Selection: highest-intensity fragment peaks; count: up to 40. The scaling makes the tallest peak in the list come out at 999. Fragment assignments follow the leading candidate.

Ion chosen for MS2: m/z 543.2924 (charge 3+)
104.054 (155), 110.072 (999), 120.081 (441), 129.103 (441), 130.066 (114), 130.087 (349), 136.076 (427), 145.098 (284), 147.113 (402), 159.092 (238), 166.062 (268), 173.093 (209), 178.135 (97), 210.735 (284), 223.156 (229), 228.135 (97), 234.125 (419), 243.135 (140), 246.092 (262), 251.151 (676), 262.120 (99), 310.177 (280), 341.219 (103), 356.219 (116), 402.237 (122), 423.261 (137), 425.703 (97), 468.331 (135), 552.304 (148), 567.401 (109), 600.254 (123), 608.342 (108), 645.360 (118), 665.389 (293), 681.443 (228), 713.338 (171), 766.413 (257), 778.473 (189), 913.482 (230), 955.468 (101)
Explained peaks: 110.072 is immonium H; 120.081 is immonium F; 129.103 is y1-18; 130.087 is y1-17; 136.076 is immonium Y; 147.113 is y1; 223.156 is a2; 234.125 is internal-NF-28; 243.135 is internal-IE; 251.151 is b2; 262.120 is internal-NF; 310.177 is y2; 356.219 is internal-LIE; 423.261 is y3; 425.703 is b7^2; 552.304 is y4; 665.389 is y5; 713.338 is b6; 778.473 is y6
What it could be:
1. LHNFSNHLIELYK (99%)
Modifications: none
Theoretical neutral mass: 1626.8518 Da
Precursor mass error: +2.2 ppm
Intensity explained: 62%
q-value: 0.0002
Protein's organism: Drosophila melanogaster
Order taken from the database: L1-H2, N3-N6

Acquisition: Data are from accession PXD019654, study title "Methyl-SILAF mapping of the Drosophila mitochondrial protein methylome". The sample is from Drosophila melanogaster. Proteolysis: trypsin. The method of fragmentation was HCD.